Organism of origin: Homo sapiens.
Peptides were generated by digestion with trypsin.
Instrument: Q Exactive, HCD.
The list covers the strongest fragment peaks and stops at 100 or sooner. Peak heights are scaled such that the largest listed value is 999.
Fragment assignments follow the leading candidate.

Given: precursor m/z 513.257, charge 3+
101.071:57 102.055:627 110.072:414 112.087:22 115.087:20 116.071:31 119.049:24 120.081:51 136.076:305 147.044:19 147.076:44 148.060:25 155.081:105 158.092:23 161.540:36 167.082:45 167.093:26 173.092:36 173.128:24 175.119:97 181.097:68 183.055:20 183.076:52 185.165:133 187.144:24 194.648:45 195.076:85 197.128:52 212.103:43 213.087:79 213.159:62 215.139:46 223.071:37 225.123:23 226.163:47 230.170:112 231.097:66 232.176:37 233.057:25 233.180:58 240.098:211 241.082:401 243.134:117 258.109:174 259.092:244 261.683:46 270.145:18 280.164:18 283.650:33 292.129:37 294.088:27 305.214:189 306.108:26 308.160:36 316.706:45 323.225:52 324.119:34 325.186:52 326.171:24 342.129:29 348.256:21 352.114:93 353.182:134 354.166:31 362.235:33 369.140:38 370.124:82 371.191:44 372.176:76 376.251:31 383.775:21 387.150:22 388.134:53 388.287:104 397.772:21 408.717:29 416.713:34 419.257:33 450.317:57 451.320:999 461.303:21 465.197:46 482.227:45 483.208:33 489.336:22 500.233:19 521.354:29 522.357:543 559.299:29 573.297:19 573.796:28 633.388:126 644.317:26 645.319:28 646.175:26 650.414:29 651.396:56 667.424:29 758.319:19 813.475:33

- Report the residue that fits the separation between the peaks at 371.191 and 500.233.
  The residue mass of glutamate (E) is 129.043, which matches the gap of 129.042.

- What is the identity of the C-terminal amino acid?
  Lysine [K].

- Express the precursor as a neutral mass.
  1536.749 Da. Working: subtract the proton mass 1.00728 from the m/z, then multiply by 3.

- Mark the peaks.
  y1 451.320
a1 102.055
y2 522.357
b2-NH3 241.082
internal EE 259.092
b2-H2O 240.098
intact tag 305.214
b2 258.109
b3-H2O 353.182
y3-H2O 633.388
internal LE 243.134
internal EEE-H2O 370.124
internal LEE 372.176
internal EE-CO 231.097
imm. Q 101.071
y3 651.396
internal EEE 388.134
y1^2 226.163
internal LE-CO 215.139
y2^2 261.683
b4-H2O 482.227
b3 371.191
b4-NH3 483.208
b3-NH3 354.166
internal LE-H2O 225.123
b4 500.233
b6 758.319

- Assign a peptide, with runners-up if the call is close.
  - EQLEEEEEAK[+304.2071]: very strong

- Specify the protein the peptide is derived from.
  Myosin-9 (MYH9, P35579), residues 1343 to 1352.